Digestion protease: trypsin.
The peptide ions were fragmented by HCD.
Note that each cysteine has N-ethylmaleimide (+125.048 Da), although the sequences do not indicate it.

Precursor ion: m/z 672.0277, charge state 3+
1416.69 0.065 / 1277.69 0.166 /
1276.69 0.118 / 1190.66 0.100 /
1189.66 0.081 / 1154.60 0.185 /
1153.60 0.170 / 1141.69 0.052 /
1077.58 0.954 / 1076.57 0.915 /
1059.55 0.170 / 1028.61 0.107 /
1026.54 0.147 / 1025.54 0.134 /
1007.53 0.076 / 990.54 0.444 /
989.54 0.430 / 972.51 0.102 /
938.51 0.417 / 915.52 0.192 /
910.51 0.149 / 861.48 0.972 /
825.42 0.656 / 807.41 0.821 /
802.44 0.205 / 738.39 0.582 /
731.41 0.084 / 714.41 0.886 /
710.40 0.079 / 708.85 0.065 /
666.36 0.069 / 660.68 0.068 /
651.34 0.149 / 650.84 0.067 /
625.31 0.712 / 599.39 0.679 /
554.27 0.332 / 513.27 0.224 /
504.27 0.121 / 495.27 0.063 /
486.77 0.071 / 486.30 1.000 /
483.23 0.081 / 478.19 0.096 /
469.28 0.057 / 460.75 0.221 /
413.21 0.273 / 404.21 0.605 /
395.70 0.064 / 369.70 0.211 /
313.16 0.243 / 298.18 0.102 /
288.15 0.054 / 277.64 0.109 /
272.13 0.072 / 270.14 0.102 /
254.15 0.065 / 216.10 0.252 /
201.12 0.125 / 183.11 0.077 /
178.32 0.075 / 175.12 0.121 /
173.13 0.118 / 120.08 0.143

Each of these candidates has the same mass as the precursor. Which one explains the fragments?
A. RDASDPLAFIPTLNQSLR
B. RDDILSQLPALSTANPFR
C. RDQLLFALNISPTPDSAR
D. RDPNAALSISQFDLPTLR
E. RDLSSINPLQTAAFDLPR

The peptide is RDPNAALSISQFDLPTLR (D).

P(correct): 99%
What each peak is:
120.08: immonium F
173.13: internal LS-CO
175.12: y_1
183.11: internal LS-H2O
201.12: internal LS
216.10: internal SQ
270.14: internal SIS-H2O
272.13: b_2
277.64: b_5²⁺
288.15: internal SIS
313.16: b_6²⁺
369.70: b_7²⁺
404.21: b_8-H2O²⁺
413.21: b_8²⁺
460.75: b_9-H2O²⁺
469.28: y_4-NH3
478.19: internal SQFD
483.23: b_4
486.30: y_4
504.27: b_10-H2O²⁺
513.27: b_10²⁺
554.27: b_5
599.39: y_5
625.31: b_6
650.84: b_12²⁺
710.40: a_7
714.41: y_6
738.39: b_7
807.41: b_8-H2O
825.42: b_8
861.48: y_7
910.51: a_9
938.51: b_9
972.51: y_8-NH3
989.54: y_8
990.54: y_8 isotope
1007.53: b_10-H2O
1025.54: b_10
1026.54: b_10 isotope
1059.55: y_9-NH3
1076.57: y_9
1077.58: y_9 isotope
1153.60: b_11
1154.60: b_11 isotope
1189.66: y_10
1190.66: y_10 isotope
1276.69: y_11
1277.69: y_11 isotope